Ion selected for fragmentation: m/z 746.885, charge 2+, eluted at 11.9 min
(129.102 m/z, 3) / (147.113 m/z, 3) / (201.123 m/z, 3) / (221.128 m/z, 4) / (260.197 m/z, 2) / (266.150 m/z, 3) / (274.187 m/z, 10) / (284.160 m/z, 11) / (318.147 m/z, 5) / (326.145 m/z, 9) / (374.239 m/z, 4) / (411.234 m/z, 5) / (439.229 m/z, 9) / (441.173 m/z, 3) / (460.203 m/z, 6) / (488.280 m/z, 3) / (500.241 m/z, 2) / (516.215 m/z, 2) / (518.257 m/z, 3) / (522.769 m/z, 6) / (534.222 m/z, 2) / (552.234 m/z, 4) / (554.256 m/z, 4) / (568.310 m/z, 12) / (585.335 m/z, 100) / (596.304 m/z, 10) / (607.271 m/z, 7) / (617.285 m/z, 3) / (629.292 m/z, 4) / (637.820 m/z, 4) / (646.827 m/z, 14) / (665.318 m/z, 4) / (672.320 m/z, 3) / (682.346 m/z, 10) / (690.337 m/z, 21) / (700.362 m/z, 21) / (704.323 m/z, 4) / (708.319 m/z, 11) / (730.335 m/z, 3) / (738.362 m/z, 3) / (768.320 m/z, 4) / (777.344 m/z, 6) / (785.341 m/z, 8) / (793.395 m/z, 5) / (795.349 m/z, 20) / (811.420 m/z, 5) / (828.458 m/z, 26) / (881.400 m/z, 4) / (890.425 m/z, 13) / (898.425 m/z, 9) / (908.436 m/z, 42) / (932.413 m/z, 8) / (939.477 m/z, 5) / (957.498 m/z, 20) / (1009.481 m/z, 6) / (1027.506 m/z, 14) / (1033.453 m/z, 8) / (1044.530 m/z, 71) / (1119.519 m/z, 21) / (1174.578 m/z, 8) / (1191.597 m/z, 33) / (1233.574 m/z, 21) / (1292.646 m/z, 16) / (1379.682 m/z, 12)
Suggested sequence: ISTFSEKDPNNIK 0.99
PTMs: none; Elemental formula: C65H105N17O23; Backbone bonds with an ion: 12 of 12; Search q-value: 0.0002; Order not shown by the fragments: none
Assignments:
147.113  y(1)
260.197  y(2)
374.239  y(3)
488.280  y(4)
585.335  y(5)
700.362  y(6)
828.458  y(7)
957.498  y(8)
1044.530  y(9)
522.769  y(9)²⁺
1191.597  y(10)
596.304  y(10)²⁺
1292.646  y(11)
646.827  y(11)²⁺
1379.682  y(12)
690.337  y(12)²⁺
201.123  b(2)
665.318  b(6)
908.436  b(8)
1233.574  b(11)
617.285  b(11)²⁺
129.102  y(1)-H2O
568.310  y(5)-NH3
682.346  y(6)-H2O
1027.506  y(9)-NH3
1174.578  y(10)-NH3
637.820  y(11)-H2O²⁺
284.160  b(3)-H2O
518.257  b(5)-H2O
890.425  b(8)-H2O
326.145  int(PNN)
439.229  int(PNNI)
441.173  int(DPNN)
460.203  int(SEKD)

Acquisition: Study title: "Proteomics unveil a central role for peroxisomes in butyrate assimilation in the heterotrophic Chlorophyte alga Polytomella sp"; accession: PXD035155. Species of origin: Polytomella sp. SAG 198.80. Experimental condition: strain: SAG 198.80; material: cells; medium: HBP medium with butyrate (1 gC/L); time: exponential growth phase. For digestion, trypsin was used. Mass spectrometer used: Q Exactive HF.